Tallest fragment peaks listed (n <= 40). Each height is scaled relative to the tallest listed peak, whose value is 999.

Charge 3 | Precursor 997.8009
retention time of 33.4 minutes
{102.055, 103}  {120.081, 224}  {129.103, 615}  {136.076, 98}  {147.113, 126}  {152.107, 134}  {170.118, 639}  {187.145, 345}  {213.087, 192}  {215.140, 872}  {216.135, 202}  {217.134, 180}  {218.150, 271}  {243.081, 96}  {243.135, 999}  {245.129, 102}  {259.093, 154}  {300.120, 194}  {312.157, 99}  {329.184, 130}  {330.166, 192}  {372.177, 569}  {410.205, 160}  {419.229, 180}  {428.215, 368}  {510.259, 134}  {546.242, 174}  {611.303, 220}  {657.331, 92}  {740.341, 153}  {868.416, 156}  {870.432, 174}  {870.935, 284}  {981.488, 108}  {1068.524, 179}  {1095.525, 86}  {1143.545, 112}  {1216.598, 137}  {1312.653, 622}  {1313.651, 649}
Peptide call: LEEMGFK[+86.0368]DTDPDSKPFSLQETYEAK
P(correct): 85%
Precursor mass error: +2.2 ppm
Explained intensity: 83%
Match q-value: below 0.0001
Residues whose order the peaks leave open: L1-E2, M4-G5, F6-D10, P11-K14, P15-F16, Y22-E23
What each peak is: E immonium at 102.055 | F immonium at 120.081 | y1-H2O+ at 129.103 | Y immonium at 136.076 | y1+ at 147.113 | int. DP at 213.087 | a2+ at 215.140 | int. SK at 216.135 | int. PF-CO at 217.134 | y2+ at 218.150 | b2+ at 243.135 | int. PF at 245.129 | int. EE at 259.093 | int. PDS at 300.120 | y3-H2O+ at 329.184 | y3-NH3+ at 330.166 | b3+ at 372.177 | int. GFK[+86.0368] at 419.229 | int. PDSK at 428.215 | y4+ at 510.259 | int. K[+86.0368]DTD at 546.242 | y5+ at 611.303 | y6+ at 740.341 | y7+ at 868.416 | y15++ at 870.432 | y15++ M+1 at 870.935 | y8+ at 981.488 | y9+ at 1068.524 | y20++ at 1216.598 | y11+ at 1312.653 | y11+ M+1 at 1313.651

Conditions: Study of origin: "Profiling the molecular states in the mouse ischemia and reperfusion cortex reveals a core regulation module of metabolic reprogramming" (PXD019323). organism=Mus musculus. Proteins were proteolysed with trypsin. Precursors were fragmented using HCD; instrument: Q Exactive Plus.